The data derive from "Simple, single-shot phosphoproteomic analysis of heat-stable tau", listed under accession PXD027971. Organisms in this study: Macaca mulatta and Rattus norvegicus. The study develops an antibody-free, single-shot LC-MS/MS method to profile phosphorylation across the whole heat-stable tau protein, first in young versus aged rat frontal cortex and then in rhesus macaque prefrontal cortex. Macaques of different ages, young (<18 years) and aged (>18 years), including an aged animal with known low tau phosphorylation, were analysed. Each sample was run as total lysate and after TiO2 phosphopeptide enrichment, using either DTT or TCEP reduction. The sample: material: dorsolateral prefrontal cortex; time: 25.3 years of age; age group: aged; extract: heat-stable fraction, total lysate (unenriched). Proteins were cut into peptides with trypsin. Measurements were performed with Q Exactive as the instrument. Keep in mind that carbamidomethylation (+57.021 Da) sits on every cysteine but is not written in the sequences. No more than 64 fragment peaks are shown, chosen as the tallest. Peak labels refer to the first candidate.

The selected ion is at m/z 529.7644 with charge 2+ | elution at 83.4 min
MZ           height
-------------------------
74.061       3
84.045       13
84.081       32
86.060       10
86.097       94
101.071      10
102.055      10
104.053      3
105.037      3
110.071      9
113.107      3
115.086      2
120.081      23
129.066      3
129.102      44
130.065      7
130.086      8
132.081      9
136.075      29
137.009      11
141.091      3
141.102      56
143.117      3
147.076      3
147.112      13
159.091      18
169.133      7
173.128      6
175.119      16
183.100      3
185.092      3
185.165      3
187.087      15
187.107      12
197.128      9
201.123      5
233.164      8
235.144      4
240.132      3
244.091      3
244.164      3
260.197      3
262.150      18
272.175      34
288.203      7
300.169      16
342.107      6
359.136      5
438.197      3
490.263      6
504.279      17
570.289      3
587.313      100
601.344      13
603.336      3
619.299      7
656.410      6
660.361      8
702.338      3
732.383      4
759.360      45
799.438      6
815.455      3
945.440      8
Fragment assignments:
175.12 y1 +R
262.15 y2 +S
490.26 y4 +VE
587.31 y5 +P
702.34 y6 +D
759.36 y7 +G
945.44 y8 +W
300.17 b2 +LW
570.29 y5-NH3
272.18 a2
169.13 internal-PV-CO
197.13 internal-PV
359.14 internal-WGD
84.05 imm. E-H2O
86.10 imm. L/I
102.06 imm. E
159.09 imm. W
Peptide call: LWGDPVESR, 99%
Mods: none | Chemical formula: C47H71N13O15 | Calculated mass: 1057.5193 Da | Mass error: -4.7 ppm | Intensity explained: 48% | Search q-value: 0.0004 | Measured neutral mass: 1057.514 Da | Order not fixed by the main ion series: V6-E7